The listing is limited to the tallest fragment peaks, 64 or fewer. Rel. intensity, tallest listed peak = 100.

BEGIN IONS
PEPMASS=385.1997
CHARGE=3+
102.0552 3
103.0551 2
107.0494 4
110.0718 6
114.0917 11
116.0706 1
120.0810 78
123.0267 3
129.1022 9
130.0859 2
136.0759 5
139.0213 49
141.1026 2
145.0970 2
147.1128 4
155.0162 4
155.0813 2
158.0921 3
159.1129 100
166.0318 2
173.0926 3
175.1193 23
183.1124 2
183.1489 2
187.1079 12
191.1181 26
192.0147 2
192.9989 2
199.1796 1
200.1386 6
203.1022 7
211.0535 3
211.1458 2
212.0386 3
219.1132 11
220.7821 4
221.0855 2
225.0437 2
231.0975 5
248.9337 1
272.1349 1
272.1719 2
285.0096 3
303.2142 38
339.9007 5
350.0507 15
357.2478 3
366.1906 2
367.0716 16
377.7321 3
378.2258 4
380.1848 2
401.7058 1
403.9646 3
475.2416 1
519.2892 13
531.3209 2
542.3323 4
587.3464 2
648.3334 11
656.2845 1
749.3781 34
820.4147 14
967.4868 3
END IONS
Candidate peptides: {"SVFATETDKR": "99%"}
Modifications: none
Formula: C49H80N14O18
Monoisotopic mass: 1152.5775 Da
Intensity explained: 66%
Backbone bonds with an ion: 7 of 9
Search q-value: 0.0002
Order not shown by the fragments: S1-V2, T7-D8
Explained peaks:
159.1129  a2
120.0810  imm F
303.2142  y2
749.3781  y6
191.1181  FA-CO internal
175.1193  y1
820.4147  y7
519.2892  y4
187.1079  b2
219.1132  FA internal
648.3334  y5
203.1022  TE-CO internal
231.0975  TE internal
967.4868  y8
173.0926  AT internal
158.0921  y1-NH3
102.0552  imm E
145.0970  AT-CO internal
366.1906  y6-H2O^2
155.0813  AT-H2O internal
401.7058  y7-H2O^2
475.2416  y8-H2O^2

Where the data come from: The protein sample was treated with trypsin for digestion. Tandem mass spectra were obtained on Orbitrap Fusion. Fragment peaks have been charge-reduced to 1+ wherever their charge could be determined.